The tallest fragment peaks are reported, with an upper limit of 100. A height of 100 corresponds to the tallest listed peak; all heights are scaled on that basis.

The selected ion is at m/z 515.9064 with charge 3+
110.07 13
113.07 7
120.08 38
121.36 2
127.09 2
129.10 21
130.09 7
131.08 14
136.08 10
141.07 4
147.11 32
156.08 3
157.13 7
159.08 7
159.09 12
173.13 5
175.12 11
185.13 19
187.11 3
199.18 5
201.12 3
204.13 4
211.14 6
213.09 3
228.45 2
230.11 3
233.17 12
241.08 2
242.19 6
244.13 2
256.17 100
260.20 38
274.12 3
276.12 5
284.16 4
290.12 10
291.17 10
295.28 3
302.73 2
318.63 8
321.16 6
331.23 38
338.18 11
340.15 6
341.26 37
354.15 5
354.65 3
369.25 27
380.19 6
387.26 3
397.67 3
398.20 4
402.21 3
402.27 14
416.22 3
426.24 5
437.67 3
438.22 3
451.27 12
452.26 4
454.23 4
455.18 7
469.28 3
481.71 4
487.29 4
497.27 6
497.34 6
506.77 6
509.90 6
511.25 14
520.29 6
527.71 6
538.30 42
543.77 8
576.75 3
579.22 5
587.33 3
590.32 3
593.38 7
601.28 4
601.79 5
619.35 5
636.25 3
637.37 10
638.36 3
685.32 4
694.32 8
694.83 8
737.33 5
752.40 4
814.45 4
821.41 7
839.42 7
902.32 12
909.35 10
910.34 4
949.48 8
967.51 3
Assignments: y1+ +R (175.12), y2+ +Y (338.18), y3+ +L (451.27), y4+ +S (538.30), y5+ +V (637.37), y6+ +D (752.40), y7+ +S (839.42), y11++ (601.28), y12++ +W (694.32), b2+ +GT (159.08), b5++ +WD[Dehydrated]H (290.12), b6+ +G (636.25), b6++ (318.63), b7++ +A (354.15), b8++ +S (397.67), b9+ +D (909.35), b9++ (455.18), y2-NH3+ (321.16), y4-H2O+ (520.29), y5-H2O+ (619.35), y7-H2O+ (821.41), y9-H2O+ (949.48), y10-H2O++ (543.77), y12-H2O++ (685.32), b2-H2O+ (141.07), a2+ (131.08), precursor-H2O+++ (509.90), imm(H) (110.07), imm(Y) (136.08), imm(W) (159.09), y12++ 13C (694.83)
Peptide call: GTWD[Dehydrated]HGASDVSLYR
Confidence: very low, 35%
Could also be: GTWDHGAS[Dehydrated]DVSLYR (very low, 10%); something else (low, 55%)
Too few site-determining ions to place the modification firmly.
Observed mass: 1544.697 Da

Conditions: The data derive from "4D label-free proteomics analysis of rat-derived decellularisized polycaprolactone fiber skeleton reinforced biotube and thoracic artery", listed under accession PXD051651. The specimen is from Rattus norvegicus. Sample details: material: decellularized polycaprolactone fiber reinforced biotube. Digestion: trypsin. Fragmentation by HCD; spectra measured on Orbitrap Fusion.